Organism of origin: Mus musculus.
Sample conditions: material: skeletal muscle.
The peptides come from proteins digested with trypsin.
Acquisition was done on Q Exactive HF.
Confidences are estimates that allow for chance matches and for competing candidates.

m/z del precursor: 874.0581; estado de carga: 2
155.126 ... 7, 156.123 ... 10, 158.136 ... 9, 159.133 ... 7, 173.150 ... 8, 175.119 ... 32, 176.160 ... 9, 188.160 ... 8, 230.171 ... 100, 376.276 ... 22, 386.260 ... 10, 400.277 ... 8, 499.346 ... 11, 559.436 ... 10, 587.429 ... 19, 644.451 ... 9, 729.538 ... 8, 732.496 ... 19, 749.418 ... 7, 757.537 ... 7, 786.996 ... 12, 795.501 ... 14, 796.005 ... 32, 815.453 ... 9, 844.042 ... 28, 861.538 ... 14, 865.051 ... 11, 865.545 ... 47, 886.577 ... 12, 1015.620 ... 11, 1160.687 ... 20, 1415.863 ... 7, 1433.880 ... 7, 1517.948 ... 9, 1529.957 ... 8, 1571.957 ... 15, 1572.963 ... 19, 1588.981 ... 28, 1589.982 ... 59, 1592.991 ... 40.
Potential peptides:
* [+229.1629]-K[+229.1629]GIEESLK[+229.1629]R	99%
Chemical formula: C69[13C]12H142N17[15N]3O21
Calculated monoisotopic mass: 1746.0972 Da
Error: +2.5 ppm
Share of listed intensity explained: 46%
Protein match: Hydroxyacyl-coenzyme A dehydrogenase, mitochondrial (Hadh, Q61425)
Taxon: Mus musculus
Observed mass: 1746.102 Da
What each peak is:
155.126 ... 7 [?], 156.123 ... 10 [?], 158.136 ... 9 [?], 159.133 ... 7 [?], 173.150 ... 8 [?], 175.119 ... 32 [y1], 176.160 ... 9 [?], 188.160 ... 8 [?], 230.171 ... 100 [whole tag], 376.276 ... 22 [?], 386.260 ... 10 [?], 400.277 ... 8 [?], 499.346 ... 11 [?], 559.436 ... 10 [a1], 587.429 ... 19 [b1], 644.451 ... 9 [b2], 729.538 ... 8 [a3], 732.496 ... 19 [y4], 749.418 ... 7 [?], 757.537 ... 7 [b3], 786.996 ... 12 [b8^2+], 795.501 ... 14 [?], 796.005 ... 32 [?], 815.453 ... 9 [?], 844.042 ... 28 [?], 861.538 ... 14 [y5], 865.051 ... 11 [parent-H2O^2+], 865.545 ... 47 [parent-NH3^2+], 886.577 ... 12 [b4], 1015.620 ... 11 [b5], 1160.687 ... 20 [y8], 1415.863 ... 7 [?], 1433.880 ... 7 [?], 1517.948 ... 9 [?], 1529.957 ... 8 [?], 1571.957 ... 15 [?], 1572.963 ... 19 [?], 1588.981 ... 28 [?], 1589.982 ... 59 [?], 1592.991 ... 40 [?].